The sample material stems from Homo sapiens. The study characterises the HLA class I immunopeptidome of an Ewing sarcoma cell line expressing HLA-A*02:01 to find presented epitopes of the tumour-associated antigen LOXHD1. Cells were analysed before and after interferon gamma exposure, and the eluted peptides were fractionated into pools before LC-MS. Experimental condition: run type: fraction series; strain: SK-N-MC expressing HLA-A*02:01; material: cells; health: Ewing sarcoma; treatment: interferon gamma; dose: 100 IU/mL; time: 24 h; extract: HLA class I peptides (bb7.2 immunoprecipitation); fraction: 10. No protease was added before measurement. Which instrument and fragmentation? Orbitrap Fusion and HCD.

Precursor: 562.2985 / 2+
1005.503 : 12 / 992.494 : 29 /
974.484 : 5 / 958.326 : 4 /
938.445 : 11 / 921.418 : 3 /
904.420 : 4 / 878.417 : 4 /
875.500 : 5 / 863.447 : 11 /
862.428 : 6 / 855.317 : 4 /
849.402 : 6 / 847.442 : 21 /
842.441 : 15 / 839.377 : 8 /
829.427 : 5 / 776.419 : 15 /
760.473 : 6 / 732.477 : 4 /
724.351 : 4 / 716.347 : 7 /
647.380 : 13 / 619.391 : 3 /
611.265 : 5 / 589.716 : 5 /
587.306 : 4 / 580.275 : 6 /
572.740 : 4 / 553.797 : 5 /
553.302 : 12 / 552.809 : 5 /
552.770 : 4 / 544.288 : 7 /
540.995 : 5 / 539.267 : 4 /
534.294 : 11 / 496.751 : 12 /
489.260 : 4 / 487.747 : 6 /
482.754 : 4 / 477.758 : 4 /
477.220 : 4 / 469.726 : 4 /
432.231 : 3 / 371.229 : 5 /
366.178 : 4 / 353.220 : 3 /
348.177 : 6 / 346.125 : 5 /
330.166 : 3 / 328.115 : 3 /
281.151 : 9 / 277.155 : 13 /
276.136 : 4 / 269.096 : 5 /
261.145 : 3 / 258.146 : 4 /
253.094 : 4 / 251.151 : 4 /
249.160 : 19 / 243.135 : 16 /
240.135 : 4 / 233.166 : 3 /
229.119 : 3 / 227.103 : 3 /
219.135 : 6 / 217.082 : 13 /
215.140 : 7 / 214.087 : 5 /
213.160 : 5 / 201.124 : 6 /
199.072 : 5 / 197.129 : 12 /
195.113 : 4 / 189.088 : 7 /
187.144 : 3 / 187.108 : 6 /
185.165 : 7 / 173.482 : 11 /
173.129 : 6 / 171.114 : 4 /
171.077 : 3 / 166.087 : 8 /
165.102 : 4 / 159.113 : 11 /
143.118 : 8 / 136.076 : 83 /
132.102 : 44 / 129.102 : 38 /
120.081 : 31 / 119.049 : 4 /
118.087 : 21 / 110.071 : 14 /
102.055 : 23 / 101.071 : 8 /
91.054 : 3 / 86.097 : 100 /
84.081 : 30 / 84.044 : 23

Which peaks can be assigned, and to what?
y1+ +I = 132.102, y2+ +E = 261.145, y3+ +S = 348.177, y4+ +E = 477.220, y7+ +KEI = 847.442, b2+ +YL = 277.155, b4+ +KE = 534.294, b5+ +I = 647.380, b6+ +E = 776.419, b7+ +S = 863.447, b7++ = 432.231, b8+ +E = 992.494, b8++ = 496.751, y2-H2O+ = 243.135, y3-H2O+ = 330.166, y7-H2O+ = 829.427, b8-H2O+ = 974.484, b8-H2O++ = 487.747, a2+ = 249.160, internal ES-CO = 189.088, internal ES-H2O = 199.072, internal ES = 217.082, internal KE-H2O = 240.135, internal KE = 258.146, internal ESE-H2O = 328.115, internal ESE = 346.125, internal LKE-H2O = 353.220, internal LKE = 371.229, E-H2O immonium = 84.044, K-NH3 immonium = 84.081, L/I immonium = 86.097, E immonium = 102.055, Y immonium = 136.076

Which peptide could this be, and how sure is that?
YLKEIESEI
Est. probability: 99%
Alternatives: -